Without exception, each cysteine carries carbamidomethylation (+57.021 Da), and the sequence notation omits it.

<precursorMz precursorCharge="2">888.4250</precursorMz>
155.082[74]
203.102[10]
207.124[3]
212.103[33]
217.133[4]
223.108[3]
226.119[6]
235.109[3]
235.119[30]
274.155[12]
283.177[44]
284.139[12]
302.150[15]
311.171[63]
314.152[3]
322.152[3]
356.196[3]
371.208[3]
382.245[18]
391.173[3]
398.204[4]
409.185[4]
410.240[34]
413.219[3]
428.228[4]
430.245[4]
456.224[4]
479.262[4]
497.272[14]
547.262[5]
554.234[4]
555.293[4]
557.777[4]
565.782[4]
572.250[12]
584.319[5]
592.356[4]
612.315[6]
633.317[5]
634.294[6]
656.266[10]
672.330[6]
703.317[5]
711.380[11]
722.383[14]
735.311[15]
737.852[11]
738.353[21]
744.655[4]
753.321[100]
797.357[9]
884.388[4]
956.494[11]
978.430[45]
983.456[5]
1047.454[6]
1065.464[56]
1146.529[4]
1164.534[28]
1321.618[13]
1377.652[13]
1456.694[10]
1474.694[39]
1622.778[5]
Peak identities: 753.32 = y6; 155.08 = b2; 311.17 = int PGGV; 1065.46 = y9; 978.43 = y8; 1474.69 = y14; 410.24 = int PGGVV; 212.10 = int PGG; 235.12 = int PH; 1164.53 = y10; 302.15 = b3; 735.31 = y6-18; 497.27 = int PGGVVS; 1377.65 = y13; 572.25 = int PHSSY; 284.14 = b3-18; 274.16 = a3; 711.38 = b8; 737.85 = y14^2; 1456.69 = y14-18; 656.27 = y5; 634.29 = int PQPHSS; 612.32 = b7; 1047.45 = y9-18; 226.12 = int PQ; 547.26 = int PQPHS; 584.32 = a7; 409.19 = int PHSS; 456.22 = b5; 428.23 = a5; 1146.53 = y10-18; 555.29 = int PFPGGV; 322.15 = int PHS; 207.12 = int PH-28
Suggested sequence: GPFPGGVVSPQPHSSYY (99%)
Elemental formula: C83H114N20O24
Mass error: +2.2 ppm
Bonds covered: 9 of 16
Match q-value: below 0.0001
Observed mass: 1774.835 Da
Residues whose order the peaks leave open: G1-P2, G6-V7, P10-Q11, H13-Y17

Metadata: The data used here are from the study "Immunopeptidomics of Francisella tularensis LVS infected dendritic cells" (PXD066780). Sample preparation did not include digestion with a protease. Run on Q Exactive.